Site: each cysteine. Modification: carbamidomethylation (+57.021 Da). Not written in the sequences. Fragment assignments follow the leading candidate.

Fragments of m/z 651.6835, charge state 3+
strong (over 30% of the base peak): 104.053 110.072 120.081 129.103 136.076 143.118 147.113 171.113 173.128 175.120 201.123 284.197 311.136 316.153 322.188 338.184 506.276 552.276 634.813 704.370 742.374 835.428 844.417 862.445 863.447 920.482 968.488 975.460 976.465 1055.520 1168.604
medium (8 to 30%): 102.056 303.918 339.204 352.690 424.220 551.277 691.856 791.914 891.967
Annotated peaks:
147.113  y(1) +K
506.276  y(4) +ACK
968.488  y(8)
1055.520  y(9) +S
1168.604  y(10) +I
742.374  y(13)++ +SEV
791.914  y(14)++ +V
835.428  y(15)++ +S
891.967  y(16)++ +L
920.482  y(17)++ +G
171.113  b(2) +IG
284.197  b(3) +L
129.103  y(1)-H2O
143.118  a(2)
316.153  int. VSE
102.056  imm E
136.076  imm Y
Suggested sequence: IGLSVSEVISGYEIACKK - 0.99
Modifications: only the fixed ones
Theoretical neutral mass: 1952.0289 Da
Mass error: -0.1 ppm
Matched intensity: 46%
Backbone bonds with an ion: 10 of 17
Stretches of unproven order: S6-V8, G11-I14, A15-K17
Probable second peptide in the scan: SRADLTAEMISAPLGDFR, charge 3, m/z 650.66; its peaks: y(1) 175.120, y(2) 322.188, y(6) 704.370, b(8) 844.417, y(8) 862.445, b(9) 975.460

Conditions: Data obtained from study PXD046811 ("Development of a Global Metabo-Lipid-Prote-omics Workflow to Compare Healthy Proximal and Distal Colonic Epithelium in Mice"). The material is from Mus musculus. Protease for the digest: trypsin. Data were collected with HCD fragmentation on Q Exactive HF-X.